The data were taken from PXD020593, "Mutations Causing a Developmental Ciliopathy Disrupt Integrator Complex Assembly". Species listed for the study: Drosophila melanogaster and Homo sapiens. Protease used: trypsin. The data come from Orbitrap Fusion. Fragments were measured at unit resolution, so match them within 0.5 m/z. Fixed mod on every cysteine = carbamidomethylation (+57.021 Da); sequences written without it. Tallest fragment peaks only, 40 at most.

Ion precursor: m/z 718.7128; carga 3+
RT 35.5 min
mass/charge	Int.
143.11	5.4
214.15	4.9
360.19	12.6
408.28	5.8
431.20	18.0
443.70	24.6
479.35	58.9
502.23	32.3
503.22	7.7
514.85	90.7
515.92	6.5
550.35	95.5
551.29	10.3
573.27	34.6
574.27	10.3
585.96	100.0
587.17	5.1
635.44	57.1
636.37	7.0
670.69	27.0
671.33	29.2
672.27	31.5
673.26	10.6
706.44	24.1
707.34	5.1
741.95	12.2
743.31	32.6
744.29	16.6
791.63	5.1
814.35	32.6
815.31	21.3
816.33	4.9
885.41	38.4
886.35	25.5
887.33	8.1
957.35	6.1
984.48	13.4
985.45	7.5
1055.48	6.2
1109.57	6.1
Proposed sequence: SPSVGSASAAAAAAAVAAAVAAAANR 0.98
Modifications: none
Elemental formula: C89H152N30O32
Precursor error: -1.1 ppm
Share of listed intensity explained: 82%
Protein: Sex determination protein fruitless (fru, Q8IN81)
Position in protein: 328-353
Taxon: Drosophila melanogaster
Order not shown by the fragments: S1-A12, A24-R26
Fragment assignments:
360.19	y3
431.20	y4
502.23	y5
573.27	y6
672.27	y7
743.31	y8
814.35	y9
885.41	y10
984.48	y11
1055.48	y12
957.35	b12
479.35	b12^2
514.85	b13^2
550.35	b14^2
585.96	b15^2
635.44	b16^2
671.33	b17^2
706.44	b18^2
741.95	b19^2
791.63	b20^2
1109.57	y13-NH3
443.70	b11^2 or y10^2
503.22	y5 M+1
574.27	y6 M+1